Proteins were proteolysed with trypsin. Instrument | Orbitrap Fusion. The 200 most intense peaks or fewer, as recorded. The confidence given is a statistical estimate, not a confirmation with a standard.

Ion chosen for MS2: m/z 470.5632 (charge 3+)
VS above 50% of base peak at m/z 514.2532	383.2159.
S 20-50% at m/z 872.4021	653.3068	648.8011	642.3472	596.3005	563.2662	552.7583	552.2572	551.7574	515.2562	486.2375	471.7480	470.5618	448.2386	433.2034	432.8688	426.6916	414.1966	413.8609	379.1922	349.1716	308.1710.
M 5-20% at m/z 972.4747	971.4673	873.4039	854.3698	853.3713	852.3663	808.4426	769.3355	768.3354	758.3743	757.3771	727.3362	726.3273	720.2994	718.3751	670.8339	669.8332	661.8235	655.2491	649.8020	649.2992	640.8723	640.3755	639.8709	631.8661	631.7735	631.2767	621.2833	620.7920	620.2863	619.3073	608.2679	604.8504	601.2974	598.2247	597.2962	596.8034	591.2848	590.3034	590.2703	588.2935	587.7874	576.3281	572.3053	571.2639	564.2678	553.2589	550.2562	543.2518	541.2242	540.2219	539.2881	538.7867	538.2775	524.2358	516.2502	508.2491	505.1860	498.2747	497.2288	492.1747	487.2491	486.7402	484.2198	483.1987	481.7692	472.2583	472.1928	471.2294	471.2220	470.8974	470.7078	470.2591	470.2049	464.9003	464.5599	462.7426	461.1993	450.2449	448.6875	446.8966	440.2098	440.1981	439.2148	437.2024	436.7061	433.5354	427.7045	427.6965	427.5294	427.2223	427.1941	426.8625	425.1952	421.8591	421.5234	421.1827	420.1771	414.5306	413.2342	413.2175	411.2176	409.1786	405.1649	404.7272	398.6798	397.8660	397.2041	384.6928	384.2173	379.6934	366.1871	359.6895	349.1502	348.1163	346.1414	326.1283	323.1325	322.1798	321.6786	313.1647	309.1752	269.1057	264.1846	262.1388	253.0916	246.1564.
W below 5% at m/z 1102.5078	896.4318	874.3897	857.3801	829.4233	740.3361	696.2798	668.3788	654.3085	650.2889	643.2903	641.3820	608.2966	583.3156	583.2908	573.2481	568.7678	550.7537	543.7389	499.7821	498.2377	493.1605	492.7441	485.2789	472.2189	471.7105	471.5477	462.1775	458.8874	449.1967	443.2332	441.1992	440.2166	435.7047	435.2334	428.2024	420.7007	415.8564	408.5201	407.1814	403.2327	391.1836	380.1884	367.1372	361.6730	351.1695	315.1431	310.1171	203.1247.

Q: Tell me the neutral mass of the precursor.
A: By the relation M = (m/z − 1.00728) × 3, M is 1408.668 Da.

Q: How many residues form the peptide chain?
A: 12 residues in total.

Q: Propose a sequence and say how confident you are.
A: LGHMVDDKMHAR
Chance of being right: 0.99
Next best: nothing close

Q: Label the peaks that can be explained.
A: 246.1564 -> y2+, 269.1057 -> internal HM, 308.1710 -> b3+, 313.1647 -> y5-NH3++, 321.6786 -> y5++, 326.1283 -> internal GHM, 346.1414 -> internal MVD, 366.1871 -> y3-NH3+, 379.1922 -> y6++, 379.6934 -> y6++ iso1, 383.2159 -> y3+, 384.2173 -> y3+ iso1, 397.2041 -> internal KMH, 411.2176 -> a4+, 413.8609 -> y10+++, 414.1966 -> y10+++ iso1, 414.5306 -> y10+++ iso2, 425.1952 -> internal GHMV, 427.7045 -> y7-H2O++, 428.2024 -> y7-H2O++ iso1, 432.8688 -> y11+++, 433.2034 -> y11+++ iso1, 433.5354 -> y11+++ iso2, 436.7061 -> y7++, 439.2148 -> b4+, 440.2098 -> b8-NH3++, 440.2166 -> b4+ iso1, 464.5599 -> p-H2O+++, 470.5618 -> p+++, 470.8974 -> p+++ iso1, 471.2294 -> p+++ iso2, 483.1987 -> internal HMVD, 486.2375 -> y8++, 486.7402 -> y8++ iso1, 497.2288 -> y4-NH3+, 514.2532 -> y4+, 515.2562 -> y4+ iso1, 538.2775 -> b5+, 543.2518 -> y9-NH3++, 551.7574 -> y9++, 552.2572 -> y9++ iso1, 552.7583 -> y9++ iso2, 553.2589 -> y9++ iso3, 620.2863 -> y10++, 620.7920 -> y10++ iso1, 642.3472 -> y5+, 648.8011 -> y11++, 649.2992 -> y11++ iso1, 649.8020 -> y11++ iso2, 653.3068 -> b6+, 654.3085 -> b6+ iso1, 740.3361 -> a7+, 757.3771 -> y6+, 768.3354 -> b7+, 769.3355 -> b7+ iso1, 872.4021 -> y7+, 873.4039 -> y7+ iso1, 896.4318 -> b8+, 971.4673 -> y8+, 972.4747 -> y8+ iso1, 1102.5078 -> y9+